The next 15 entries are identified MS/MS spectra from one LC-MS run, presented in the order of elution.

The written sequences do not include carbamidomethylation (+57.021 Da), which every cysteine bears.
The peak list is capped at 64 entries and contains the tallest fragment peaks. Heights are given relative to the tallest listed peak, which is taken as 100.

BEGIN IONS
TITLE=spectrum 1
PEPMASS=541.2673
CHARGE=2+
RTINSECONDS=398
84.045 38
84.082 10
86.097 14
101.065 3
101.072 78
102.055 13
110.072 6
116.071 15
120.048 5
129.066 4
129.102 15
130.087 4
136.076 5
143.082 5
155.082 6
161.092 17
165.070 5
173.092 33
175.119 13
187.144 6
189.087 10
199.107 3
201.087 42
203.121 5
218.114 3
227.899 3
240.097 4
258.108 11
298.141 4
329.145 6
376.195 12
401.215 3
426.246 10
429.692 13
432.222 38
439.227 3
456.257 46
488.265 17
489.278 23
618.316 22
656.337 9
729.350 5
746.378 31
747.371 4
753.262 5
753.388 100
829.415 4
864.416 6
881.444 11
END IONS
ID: AEQPAEPSPR
Certainty: confident
Chemical formula: C45H72N14O17 | Calculated mass: 1080.5200 Da | Taxon: Myxococcus xanthus
Ions assigned:
175.119 y1
456.257 y4
656.337 y6
753.388 y7
881.444 y8
201.087 b2
329.145 b3
439.227 y4-NH3
864.416 y8-NH3
432.222 y8-H2O++
173.092 a2
240.097 int. EQ-H2O
258.108 int. EQ
298.141 int. PAE
84.045 imm(E-H2O)
101.072 imm(Q)
102.055 imm(E)
Apparently also in the isolation window: STM(ox)QELNSR, charge 2, m/z 541.25; its peaks: b2 189.087, y3 376.195, y4 489.278, y5 618.316, y6 746.378

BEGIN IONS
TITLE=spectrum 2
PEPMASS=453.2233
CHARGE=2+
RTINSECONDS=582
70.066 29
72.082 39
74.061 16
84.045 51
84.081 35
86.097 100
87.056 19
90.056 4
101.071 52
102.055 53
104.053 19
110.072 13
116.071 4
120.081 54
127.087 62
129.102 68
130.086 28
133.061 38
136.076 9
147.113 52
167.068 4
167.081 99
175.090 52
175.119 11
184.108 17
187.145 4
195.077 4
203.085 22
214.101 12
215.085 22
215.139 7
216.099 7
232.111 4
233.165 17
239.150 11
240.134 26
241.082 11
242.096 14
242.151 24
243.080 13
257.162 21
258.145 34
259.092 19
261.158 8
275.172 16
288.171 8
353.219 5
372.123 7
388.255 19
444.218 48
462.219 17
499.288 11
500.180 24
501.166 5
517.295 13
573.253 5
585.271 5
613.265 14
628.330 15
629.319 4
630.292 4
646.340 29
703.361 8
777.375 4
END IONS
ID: QMEELQK
Certainty: confident
Chemical formula: C37H64N10O14S | Calculated mass: 904.4324 Da | Taxon: Myxococcus xanthus
Ions assigned:
147.113 y1
275.172 y2
388.255 y3
517.295 y4
646.340 y5
777.375 y6
129.102 y1-H2O
130.086 y1-NH3
257.162 y2-H2O
258.145 y2-NH3
499.288 y4-H2O
628.330 y5-H2O
629.319 y5-NH3
242.096 b2-H2O
243.080 b2-NH3
372.123 b3-NH3
500.180 b4-H2O
501.166 b4-NH3
613.265 b5-H2O
101.071 a1
232.111 a2
444.218 p-H2O++
84.045 imm(E-H2O)
84.081 imm(K-NH3)
86.097 imm(L/I)
102.055 imm(E)
104.053 imm(M)

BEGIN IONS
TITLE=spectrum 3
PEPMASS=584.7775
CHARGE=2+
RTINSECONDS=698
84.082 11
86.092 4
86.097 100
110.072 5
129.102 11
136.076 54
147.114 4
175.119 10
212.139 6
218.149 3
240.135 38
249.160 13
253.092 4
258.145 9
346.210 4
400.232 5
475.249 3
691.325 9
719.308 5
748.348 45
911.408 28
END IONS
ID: GSLYGTDEQAK
Certainty: confident
Chemical formula: C49H77N13O20 | Calculated mass: 1167.5408 Da | Taxon: Myxococcus xanthus
Ions assigned:
147.114 y1
218.149 y2
346.210 y3
475.249 y4
691.325 y6
748.348 y7
911.408 y8
258.145 b3
129.102 y1-H2O
240.135 b3-H2O
84.082 imm(K-NH3)
86.097 imm(L/I)
136.076 imm(Y)

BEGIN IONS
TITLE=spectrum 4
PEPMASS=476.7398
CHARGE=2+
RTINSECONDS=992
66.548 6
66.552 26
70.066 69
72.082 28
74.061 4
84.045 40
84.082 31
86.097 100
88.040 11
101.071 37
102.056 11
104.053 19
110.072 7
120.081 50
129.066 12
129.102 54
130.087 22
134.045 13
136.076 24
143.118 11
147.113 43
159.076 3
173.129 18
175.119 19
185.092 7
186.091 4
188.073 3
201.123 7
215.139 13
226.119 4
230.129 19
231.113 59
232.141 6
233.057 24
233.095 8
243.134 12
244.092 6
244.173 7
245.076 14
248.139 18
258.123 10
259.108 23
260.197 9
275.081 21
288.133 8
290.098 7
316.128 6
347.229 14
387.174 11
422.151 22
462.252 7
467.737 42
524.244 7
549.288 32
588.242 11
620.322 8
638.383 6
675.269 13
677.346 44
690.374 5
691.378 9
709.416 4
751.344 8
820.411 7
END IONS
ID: QFGASDSLK
Certainty: confident
Chemical formula: C41H65N11O15 | Calculated mass: 951.4662 Da | Taxon: Myxococcus xanthus
Ions assigned:
147.113 y1
260.197 y2
347.229 y3
462.252 y4
549.288 y5
620.322 y6
677.346 y7
129.102 y1-H2O
130.087 y1-NH3
258.123 b2-H2O
259.108 b2-NH3
316.128 b3-NH3
588.242 b6-H2O
675.269 b7-H2O
101.071 a1
248.139 a2
467.737 p-H2O++
129.066 int. GA
159.076 int. AS
173.129 int. SL-CO
201.123 int. SL
290.098 int. SDS
84.045 imm(Q-NH3)
84.082 imm(K-NH3)
86.097 imm(L/I)
88.040 imm(D)
120.081 imm(F)

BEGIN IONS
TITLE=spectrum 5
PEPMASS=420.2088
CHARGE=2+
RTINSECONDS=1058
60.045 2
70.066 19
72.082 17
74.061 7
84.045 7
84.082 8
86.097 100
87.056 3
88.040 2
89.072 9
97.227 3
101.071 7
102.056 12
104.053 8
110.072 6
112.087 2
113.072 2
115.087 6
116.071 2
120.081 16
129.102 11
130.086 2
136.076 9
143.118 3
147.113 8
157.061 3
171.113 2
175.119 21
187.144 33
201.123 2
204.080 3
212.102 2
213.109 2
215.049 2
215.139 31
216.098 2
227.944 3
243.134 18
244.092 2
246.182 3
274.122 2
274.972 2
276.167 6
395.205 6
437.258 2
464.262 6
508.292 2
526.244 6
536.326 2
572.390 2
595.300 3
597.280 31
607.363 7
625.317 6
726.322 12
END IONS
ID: LEAMGYR
Certainty: confident
Chemical formula: C36H58N10O11S | Calculated mass: 838.4007 Da | Taxon: Myxococcus xanthus
Ions assigned:
175.119 y1
395.205 y3
526.244 y4
597.280 y5
726.322 y6
243.134 b2
215.139 a2
84.045 imm(E-H2O)
86.097 imm(L/I)
102.056 imm(E)
104.053 imm(M)
112.087 imm(R-NH3)
136.076 imm(Y)

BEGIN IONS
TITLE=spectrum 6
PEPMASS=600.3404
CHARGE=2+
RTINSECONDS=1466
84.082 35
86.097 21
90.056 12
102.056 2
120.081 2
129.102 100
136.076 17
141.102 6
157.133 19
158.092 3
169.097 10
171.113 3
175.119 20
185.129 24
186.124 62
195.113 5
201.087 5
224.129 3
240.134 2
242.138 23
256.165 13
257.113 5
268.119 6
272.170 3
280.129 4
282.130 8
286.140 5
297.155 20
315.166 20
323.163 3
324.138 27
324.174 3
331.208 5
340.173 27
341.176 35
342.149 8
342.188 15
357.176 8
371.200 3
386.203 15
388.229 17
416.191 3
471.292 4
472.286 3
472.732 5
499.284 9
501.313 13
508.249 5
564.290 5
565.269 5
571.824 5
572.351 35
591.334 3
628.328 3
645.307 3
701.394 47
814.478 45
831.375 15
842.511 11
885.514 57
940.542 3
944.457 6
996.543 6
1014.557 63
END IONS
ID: GKEALEALGGVR
Certainty: confident
Chemical formula: C51H90N16O17 | Calculated mass: 1198.6670 Da | Taxon: Myxococcus xanthus
Ions assigned:
175.119 y1
331.208 y3
388.229 y4
501.313 y5
572.351 y6
701.394 y7
814.478 y8
885.514 y9
1014.557 y10
571.824 y11++
186.124 b2
315.166 b3
386.203 b4
499.284 b5
628.328 b6
158.092 y1-NH3
371.200 y4-NH3
996.543 y10-H2O
169.097 b2-NH3
297.155 b3-H2O
471.292 a5
591.334 p-H2O++
157.133 int. AL-CO
171.113 int. LG
185.129 int. AL
201.087 int. EA
84.082 imm(K-NH3)
86.097 imm(L/I)
102.056 imm(E)

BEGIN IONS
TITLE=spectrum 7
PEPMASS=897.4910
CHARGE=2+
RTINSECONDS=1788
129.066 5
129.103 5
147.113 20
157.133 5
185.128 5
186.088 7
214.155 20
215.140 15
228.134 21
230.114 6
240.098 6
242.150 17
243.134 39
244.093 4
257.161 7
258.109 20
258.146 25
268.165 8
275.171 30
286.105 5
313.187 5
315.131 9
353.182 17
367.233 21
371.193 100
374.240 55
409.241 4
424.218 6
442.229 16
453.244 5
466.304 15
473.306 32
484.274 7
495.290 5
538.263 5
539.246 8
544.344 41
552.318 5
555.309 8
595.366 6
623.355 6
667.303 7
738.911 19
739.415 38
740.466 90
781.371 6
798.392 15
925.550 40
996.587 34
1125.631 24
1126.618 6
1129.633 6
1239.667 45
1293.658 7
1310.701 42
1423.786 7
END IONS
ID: IEQLANEAGQPVAVVQK
Certainty: confident
Chemical formula: C78H132N22O26 | Calculated mass: 1792.9683 Da | Taxon: Myxococcus xanthus
Ions assigned:
147.113 y1
275.171 y2
374.240 y3
473.306 y4
544.344 y5
740.466 y7
925.550 y9
996.587 y10
1125.631 y11
1239.667 y12
1310.701 y13
1423.786 y14
243.134 b2
371.193 b3
484.274 b4
555.309 b5
798.392 b7
129.103 y1-H2O
257.161 y2-H2O
258.146 y2-NH3
353.182 b3-H2O
781.371 b7-NH3
215.140 a2
129.066 int. AG
157.133 int. LA-CO
185.128 int. LA
186.088 int. AN
214.155 int. QL-CO
228.134 int. VQ
230.114 int. EQ-CO
240.098 int. EQ-H2O
242.150 int. QL
244.093 int. NE
258.109 int. EQ
268.165 int. PVA
313.187 int. QLA
315.131 int. ANE
367.233 int. PVAV
442.229 int. EQLA
466.304 int. PVAVV

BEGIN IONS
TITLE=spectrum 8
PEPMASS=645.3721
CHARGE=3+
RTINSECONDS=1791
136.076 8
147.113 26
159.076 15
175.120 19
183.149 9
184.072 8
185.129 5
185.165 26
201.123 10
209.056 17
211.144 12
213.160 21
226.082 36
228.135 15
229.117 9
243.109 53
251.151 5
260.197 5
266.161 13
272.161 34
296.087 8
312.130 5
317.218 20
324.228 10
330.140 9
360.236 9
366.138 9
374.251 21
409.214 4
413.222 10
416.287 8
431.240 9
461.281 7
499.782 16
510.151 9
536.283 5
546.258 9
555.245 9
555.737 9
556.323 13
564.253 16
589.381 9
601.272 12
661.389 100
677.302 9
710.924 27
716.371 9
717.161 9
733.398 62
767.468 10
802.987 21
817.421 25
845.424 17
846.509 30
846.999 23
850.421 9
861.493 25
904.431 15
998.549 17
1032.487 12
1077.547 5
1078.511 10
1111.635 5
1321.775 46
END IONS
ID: NQSALVPILHKPFEGKR
Certainty: confident
Chemical formula: C88H144N26O23 | Calculated mass: 1933.0898 Da | Taxon: Myxococcus xanthus
Ions assigned:
175.120 y1
360.236 y3
733.398 y6
861.493 y7
998.549 y8
499.782 y8++
1111.635 y9
556.323 y9++
1321.775 y11
661.389 y11++
710.924 y12++
767.468 y13++
802.987 y14++
846.509 y15++
243.109 b2
330.140 b3
716.371 y6-NH3
226.082 b2-NH3
312.130 b3-H2O
159.076 int. SA
183.149 int. PI-CO
185.129 int. AL
185.165 int. LV-CO
211.144 int. PI
213.160 int. LV
251.151 int. LH
266.161 int. HK
272.161 int. SAL
324.228 int. PIL
589.381 int. PILHK

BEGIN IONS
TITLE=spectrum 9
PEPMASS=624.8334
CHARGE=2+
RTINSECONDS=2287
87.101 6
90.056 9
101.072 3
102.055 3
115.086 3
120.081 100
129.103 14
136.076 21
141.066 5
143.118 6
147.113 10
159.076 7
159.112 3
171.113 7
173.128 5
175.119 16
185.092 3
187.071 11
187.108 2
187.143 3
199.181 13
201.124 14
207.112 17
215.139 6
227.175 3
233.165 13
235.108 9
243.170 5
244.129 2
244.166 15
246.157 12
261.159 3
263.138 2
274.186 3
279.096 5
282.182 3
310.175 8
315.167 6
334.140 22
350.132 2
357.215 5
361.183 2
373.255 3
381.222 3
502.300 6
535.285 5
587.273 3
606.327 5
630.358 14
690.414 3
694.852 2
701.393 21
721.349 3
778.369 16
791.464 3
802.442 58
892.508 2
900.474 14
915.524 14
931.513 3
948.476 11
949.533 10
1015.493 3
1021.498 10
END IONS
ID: ADFLTAQEVVR
Certainty: confident
Chemical formula: C55H89N15O18 | Calculated mass: 1247.6510 Da | Taxon: Myxococcus xanthus
Ions assigned:
175.119 y1
274.186 y2
373.255 y3
502.300 y4
630.358 y5
701.393 y6
802.442 y7
915.524 y8
187.071 b2
334.140 b3
159.076 a2
187.143 int. LT-CO
215.139 int. LT
233.165 int. FL-CO
261.159 int. FL
101.072 imm(Q)
102.055 imm(E)
120.081 imm(F)

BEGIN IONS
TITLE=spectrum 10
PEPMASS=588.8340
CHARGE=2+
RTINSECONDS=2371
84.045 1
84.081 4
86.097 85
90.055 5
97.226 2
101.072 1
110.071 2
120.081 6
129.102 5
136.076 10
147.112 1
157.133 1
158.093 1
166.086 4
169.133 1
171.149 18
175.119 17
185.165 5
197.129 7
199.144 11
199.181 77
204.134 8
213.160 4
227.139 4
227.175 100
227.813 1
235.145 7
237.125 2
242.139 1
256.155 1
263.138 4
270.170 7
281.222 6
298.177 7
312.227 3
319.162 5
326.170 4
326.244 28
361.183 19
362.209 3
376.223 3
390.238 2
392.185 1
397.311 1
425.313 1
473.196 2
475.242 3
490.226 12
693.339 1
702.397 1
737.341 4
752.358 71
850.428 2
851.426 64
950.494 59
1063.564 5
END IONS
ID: LLVVYVEGER
Certainty: confident
Chemical formula: C54H89N13O16 | Calculated mass: 1175.6550 Da | Taxon: Myxococcus xanthus
Ions assigned:
175.119 y1
361.183 y3
490.226 y4
752.358 y6
851.426 y7
950.494 y8
227.175 b2
326.244 b3
425.313 b4
158.093 y1-NH3
473.196 y4-NH3
199.181 a2
171.149 int. VV-CO
185.165 int. LV-CO
199.144 int. VV
213.160 int. LV
235.145 int. VY-CO
263.138 int. VY
312.227 int. LVV
362.209 int. VVY
392.185 int. YVE
84.045 imm(E-H2O)
86.097 imm(L/I)
136.076 imm(Y)

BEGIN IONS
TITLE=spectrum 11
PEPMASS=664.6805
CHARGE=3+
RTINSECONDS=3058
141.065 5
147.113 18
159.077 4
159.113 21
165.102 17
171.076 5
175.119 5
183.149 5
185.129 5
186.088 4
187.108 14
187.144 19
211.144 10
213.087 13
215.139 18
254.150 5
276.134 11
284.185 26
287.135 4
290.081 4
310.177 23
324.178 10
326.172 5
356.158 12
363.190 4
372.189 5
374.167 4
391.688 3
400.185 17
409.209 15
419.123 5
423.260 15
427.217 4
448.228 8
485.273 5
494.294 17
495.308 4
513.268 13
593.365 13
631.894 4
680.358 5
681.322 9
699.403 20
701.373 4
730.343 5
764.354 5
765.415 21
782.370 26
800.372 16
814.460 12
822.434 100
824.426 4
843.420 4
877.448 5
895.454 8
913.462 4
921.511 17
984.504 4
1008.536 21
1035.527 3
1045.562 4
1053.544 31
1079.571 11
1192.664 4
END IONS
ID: AGGTSPDLTLASVGGDVALYK
Certainty: confident
Chemical formula: C87H142N22O31 | Calculated mass: 1991.0211 Da | Taxon: Myxococcus xanthus
Ions assigned:
147.113 y1
310.177 y2
423.260 y3
494.294 y4
593.365 y5
765.415 y7
822.434 y8
921.511 y9
1008.536 y10
1079.571 y11
1192.664 y12
186.088 b3
287.135 b4
374.167 b5
800.372 b9
913.462 b10
984.504 b11
356.158 b5-H2O
681.322 b8-H2O
782.370 b9-H2O
895.454 b10-H2O
141.065 int. GT-H2O
159.077 int. GT
159.113 int. SV-CO
185.129 int. LA
187.108 int. SV
187.144 int. LT-CO
213.087 int. PD
215.139 int. LT
326.172 int. PDL
427.217 int. PDLT

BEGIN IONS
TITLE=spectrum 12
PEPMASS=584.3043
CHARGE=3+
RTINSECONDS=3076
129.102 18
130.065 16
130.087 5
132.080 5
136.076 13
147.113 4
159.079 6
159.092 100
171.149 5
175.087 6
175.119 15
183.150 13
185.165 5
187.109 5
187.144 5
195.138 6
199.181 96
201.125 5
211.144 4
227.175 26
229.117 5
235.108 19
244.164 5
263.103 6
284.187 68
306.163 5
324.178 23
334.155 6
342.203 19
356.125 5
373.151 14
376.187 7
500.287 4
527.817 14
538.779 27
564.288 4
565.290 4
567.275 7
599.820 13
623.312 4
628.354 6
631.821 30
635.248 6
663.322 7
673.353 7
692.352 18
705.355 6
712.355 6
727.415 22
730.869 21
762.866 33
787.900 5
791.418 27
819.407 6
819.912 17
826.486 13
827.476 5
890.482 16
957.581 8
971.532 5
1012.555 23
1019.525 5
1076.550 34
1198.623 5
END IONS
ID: ILDFWGEVVQM(ox)NRK
Certainty: confident
Chemical formula: C79H123N21O22S | Calculated mass: 1749.8872 Da | Taxon: Myxococcus xanthus
Ions assigned:
147.113 y1
564.288 y4
692.352 y5
791.418 y6
890.482 y7
1019.525 y8
1076.550 y9
538.779 y9++
631.821 y10++
705.355 y11++
762.866 y12++
819.407 y13++
227.175 b2
342.203 b3
129.102 y1-H2O
130.087 y1-NH3
628.354 y5-CH4SO
727.415 y6-CH4SO
826.486 y7-CH4SO
1012.555 y9-CH4SO
1198.623 y10-CH4SO
599.820 y10-CH4SO++
623.312 y10-NH3++
673.353 y11-CH4SO++
730.869 y12-CH4SO++
199.181 a2
201.125 int. LD-CO
229.117 int. LD
235.108 int. DF-CO
263.103 int. DF
334.155 int. FW
373.151 int. WGE
376.187 int. LDF
159.092 imm(W)

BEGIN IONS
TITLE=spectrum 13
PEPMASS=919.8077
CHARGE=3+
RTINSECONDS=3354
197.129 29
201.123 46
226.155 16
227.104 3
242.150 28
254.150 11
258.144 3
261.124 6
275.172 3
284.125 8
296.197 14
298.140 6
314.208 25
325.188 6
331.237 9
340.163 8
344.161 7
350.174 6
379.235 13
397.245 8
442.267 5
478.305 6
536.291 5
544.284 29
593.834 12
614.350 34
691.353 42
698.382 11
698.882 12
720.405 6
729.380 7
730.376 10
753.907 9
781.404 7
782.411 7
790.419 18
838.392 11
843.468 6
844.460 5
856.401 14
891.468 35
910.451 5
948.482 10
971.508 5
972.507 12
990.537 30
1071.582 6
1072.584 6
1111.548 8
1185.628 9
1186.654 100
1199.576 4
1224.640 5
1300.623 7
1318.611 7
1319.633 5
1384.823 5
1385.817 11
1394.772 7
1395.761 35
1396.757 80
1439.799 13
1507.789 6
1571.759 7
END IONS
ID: GPEASIEATPYTTPGVPVVTVFPSGQR
Certainty: probable
Chemical formula: C124H193N31O40 | Calculated mass: 2756.4021 Da | Taxon: Myxococcus xanthus
Ions assigned:
544.284 y5
691.353 y6
790.419 y7
891.468 y8
990.537 y9
1186.654 y11
593.834 y11++
1439.799 y14
720.405 y14++
284.125 b3
856.401 b9
1318.611 b13
1571.759 b16
1072.584 y10-NH3
838.392 b9-H2O
254.150 int. PGV
296.197 int. VPV
298.140 int. PEA
397.245 int. PVVT

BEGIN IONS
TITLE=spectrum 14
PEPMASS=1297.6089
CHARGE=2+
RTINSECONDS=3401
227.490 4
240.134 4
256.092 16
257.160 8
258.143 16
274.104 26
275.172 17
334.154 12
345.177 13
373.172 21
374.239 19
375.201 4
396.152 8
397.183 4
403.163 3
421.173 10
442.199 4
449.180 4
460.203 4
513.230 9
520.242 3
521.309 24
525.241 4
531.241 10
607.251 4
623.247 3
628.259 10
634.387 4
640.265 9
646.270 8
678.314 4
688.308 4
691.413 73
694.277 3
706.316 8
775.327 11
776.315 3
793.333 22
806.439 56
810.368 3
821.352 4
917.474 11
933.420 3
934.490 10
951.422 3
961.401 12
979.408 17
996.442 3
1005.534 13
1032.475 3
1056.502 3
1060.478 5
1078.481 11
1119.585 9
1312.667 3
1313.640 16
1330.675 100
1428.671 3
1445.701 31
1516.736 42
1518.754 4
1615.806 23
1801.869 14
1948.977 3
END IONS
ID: DTGVSADFWVADPNNAQDGIFVQK
Certainty: confident
Chemical formula: C115H168N30O39 | Calculated mass: 2593.2085 Da | Taxon: Myxococcus xanthus
Ions assigned:
275.172 y2
374.239 y3
521.309 y4
634.387 y5
691.413 y6
806.439 y7
934.490 y8
1005.534 y9
1119.585 y10
1330.675 y12
1445.701 y13
1516.736 y14
1615.806 y15
1801.869 y16
1948.977 y17
274.104 b3
373.172 b4
460.203 b5
531.241 b6
646.270 b7
793.333 b8
979.408 b9
1078.481 b10
257.160 y2-H2O
258.143 y2-NH3
917.474 y8-NH3
1312.667 y12-H2O
1313.640 y12-NH3
1428.671 y13-NH3
256.092 b3-H2O
442.199 b5-H2O
513.230 b6-H2O
628.259 b7-H2O
775.327 b8-H2O
961.401 b9-H2O
1060.478 b10-H2O
345.177 a4
951.422 a9
334.154 int. FW
375.201 int. FVQ
397.183 int. PNNA
421.173 int. SADF
449.180 int. DFW
525.241 int. PNNAQ
640.265 int. PNNAQD

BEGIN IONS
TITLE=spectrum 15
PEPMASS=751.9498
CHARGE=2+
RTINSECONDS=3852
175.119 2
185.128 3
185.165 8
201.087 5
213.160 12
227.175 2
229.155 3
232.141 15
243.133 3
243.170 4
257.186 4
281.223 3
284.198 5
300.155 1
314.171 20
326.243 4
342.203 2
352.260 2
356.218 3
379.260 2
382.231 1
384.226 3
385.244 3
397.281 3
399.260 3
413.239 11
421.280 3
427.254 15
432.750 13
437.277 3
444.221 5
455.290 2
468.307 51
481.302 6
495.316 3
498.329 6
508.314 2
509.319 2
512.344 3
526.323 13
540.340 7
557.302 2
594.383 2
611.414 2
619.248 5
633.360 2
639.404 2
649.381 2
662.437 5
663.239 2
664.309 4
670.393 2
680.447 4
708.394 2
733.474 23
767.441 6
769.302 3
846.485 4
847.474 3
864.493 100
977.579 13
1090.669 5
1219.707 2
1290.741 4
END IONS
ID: VLAELLPPLLPDGR
Certainty: confident
Chemical formula: C70H119N17O19 | Calculated mass: 1501.8868 Da | Taxon: Myxococcus xanthus
Ions assigned:
175.119 y1
232.141 y2
444.221 y4
557.302 y5
670.393 y6
767.441 y7
384.226 y7++
864.493 y8
432.750 y8++
977.579 y9
1090.669 y10
1219.707 y11
1290.741 y12
213.160 b2
284.198 b3
413.239 b4
526.323 b5
639.404 b6
846.485 y8-H2O
847.474 y8-NH3
508.314 b5-H2O
185.165 a2
385.244 a4
498.329 a5
611.414 a6
185.128 int. LA
201.087 int. AE
227.175 int. LL
243.133 int. EL
314.171 int. LAE
356.218 int. ELL
421.280 int. LLPP
427.254 int. LAEL
633.360 int. PPLLPD

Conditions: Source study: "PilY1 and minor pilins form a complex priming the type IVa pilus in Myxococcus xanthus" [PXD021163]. Organism: Myxococcus xanthus DK 1622. Experimental condition: strain: DK1622 derivative. Proteolysis was carried out with trypsin. Acquired on Q Exactive.